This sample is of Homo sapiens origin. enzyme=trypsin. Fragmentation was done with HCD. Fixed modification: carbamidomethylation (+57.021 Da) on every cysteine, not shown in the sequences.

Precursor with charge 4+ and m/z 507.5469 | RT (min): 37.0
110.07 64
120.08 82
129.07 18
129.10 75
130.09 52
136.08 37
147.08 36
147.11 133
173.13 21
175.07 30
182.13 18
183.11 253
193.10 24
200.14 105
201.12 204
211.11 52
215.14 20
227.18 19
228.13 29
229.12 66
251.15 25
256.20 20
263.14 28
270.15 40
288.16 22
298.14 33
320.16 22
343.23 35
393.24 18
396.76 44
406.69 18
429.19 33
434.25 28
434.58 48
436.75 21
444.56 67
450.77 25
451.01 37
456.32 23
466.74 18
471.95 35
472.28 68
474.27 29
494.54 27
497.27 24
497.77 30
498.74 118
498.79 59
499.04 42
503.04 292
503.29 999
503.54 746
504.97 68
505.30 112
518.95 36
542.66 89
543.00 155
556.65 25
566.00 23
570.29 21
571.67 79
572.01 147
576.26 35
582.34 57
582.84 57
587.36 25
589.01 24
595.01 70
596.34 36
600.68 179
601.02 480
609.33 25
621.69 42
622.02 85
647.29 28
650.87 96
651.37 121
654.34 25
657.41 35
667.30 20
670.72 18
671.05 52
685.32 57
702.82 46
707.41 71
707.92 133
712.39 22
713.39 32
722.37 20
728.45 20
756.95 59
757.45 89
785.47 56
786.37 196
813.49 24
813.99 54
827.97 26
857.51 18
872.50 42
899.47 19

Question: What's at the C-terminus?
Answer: Lysine (K)

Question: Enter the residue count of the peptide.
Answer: Peptide length = 18 residues.

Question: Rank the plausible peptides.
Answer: QVSSLVLHIEEAHKLPVK - 99%

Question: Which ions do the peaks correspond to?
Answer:
- imm. H, 110.07
- y1-H2O, 129.10
- y1-NH3, 130.09
- y1, 147.11
- a2, 200.14
- b2-NH3, 211.11
- b2, 228.13
- int SSL-H2O, 270.15
- int SSL, 288.16
- b3-NH3, 298.14
- y3, 343.23
- y7++, 396.76
- y11+++, 434.25
- y16++++, 450.77
- y16++++ isotope, 451.01
- y4, 456.32
- y12+++, 471.95
- b5-H2O, 497.27
- prec-H2O++++, 503.04
- prec-NH3++++, 503.29
- prec-NH3++++ isotope, 503.54
- y13+++, 504.97
- y13+++ isotope, 505.30
- y14+++, 542.66
- y14+++ isotope, 543.00
- y15+++, 571.67
- y15+++ isotope, 572.01
- y10++, 582.34
- y10++ isotope, 582.84
- b6-H2O, 596.34
- y16+++, 600.68
- b11-H2O++, 609.33
- y11++, 650.87
- y11++ isotope, 651.37
- y12++, 707.41
- y13++, 756.95
- y13++ isotope, 757.45
- y14++, 813.49